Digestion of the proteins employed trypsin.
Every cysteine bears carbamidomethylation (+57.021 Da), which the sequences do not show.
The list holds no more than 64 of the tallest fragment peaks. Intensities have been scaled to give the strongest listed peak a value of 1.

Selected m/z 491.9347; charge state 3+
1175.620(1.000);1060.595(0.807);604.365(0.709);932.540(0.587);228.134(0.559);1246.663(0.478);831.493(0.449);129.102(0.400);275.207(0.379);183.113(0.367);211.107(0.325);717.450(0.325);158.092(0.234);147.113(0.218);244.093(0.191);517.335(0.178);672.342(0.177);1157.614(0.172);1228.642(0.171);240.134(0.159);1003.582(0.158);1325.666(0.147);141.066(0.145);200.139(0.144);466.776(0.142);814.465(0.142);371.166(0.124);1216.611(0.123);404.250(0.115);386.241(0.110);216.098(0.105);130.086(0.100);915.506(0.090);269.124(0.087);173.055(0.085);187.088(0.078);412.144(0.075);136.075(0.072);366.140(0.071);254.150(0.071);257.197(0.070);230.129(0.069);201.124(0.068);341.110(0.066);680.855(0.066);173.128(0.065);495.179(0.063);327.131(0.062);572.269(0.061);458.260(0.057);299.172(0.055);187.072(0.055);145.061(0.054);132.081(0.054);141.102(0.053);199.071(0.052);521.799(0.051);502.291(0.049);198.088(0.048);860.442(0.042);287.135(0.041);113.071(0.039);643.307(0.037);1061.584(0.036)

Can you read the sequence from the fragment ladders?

Precursor record: m/z 491.9347 | charge 3+ | neutral mass 1472.782 Da.

From the C-terminus, the y series, with water plus one proton (19.018) as its origin:
y1 147.113: +128.095 = K
y2 275.207: +128.094 = K
y3 404.250: +129.043 = E
y4 517.335: +113.085 = L/I
y5 604.365: +87.030 = S
y6 717.450: +113.085 = L/I
y7 831.493: +114.043 = N
y8 932.540: +101.047 = T
y9 1003.582: +71.042 = A
y10 1060.595: +57.013 = G
y11 1175.620: +115.025 = D
y12 1246.663: +71.043 = A
Taking the last y ion from MH+ leaves 227.13 = a gap, perhaps A + R, or L/I + N, or Q + V

b series, read from the N-terminus, beginning at a proton (1.007):
b2 228.134: +227.127 = a gap, perhaps A + R, or L/I + N, or Q + V
b3 299.172: +71.038 = A
b ion 643.307: +344.135 = unidentified residues

Together the steps give [227.127 Da]ADGATNLSLEKK, with each open stretch written as its mass. Leu and Ile weigh the same, so both are written L.

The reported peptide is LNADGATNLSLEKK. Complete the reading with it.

LN accounts for the 227.127 gap (calc. 227.127).
The peptide's calculated mass is 1472.783 Da.

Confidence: 99%
Explained peaks:
1175.620,y(11)
1060.595,y(10)
604.365,y(5)
932.540,y(8)
228.134,b(2)
1246.663,y(12)
831.493,y(7)
129.102,y(1)-H2O
275.207,y(2)
183.113,LS-H2O internal
211.107,b(2)-NH3
717.450,y(6)
147.113,y(1)
244.093,ADG internal
517.335,y(4)
672.342,y(13)-NH3^2
1157.614,y(11)-H2O
1228.642,y(12)-H2O
1003.582,y(9)
200.139,a(2)
466.776,y(8)^2
814.465,y(7)-NH3
404.250,y(3)
386.241,y(3)-H2O
216.098,TN internal
130.086,y(1)-NH3
915.506,y(8)-NH3
269.124,ATN-H2O internal
173.055,DG internal
257.197,y(2)-H2O
201.124,LS internal
680.855,y(13)^2
173.128,LS-CO internal
458.260,y(8)-NH3^2
299.172,b(3)
187.072,AD internal
145.061,DG-CO internal
521.799,y(10)-H2O^2
502.291,y(9)^2
198.088,TN-H2O internal
287.135,ATN internal
643.307,b(7)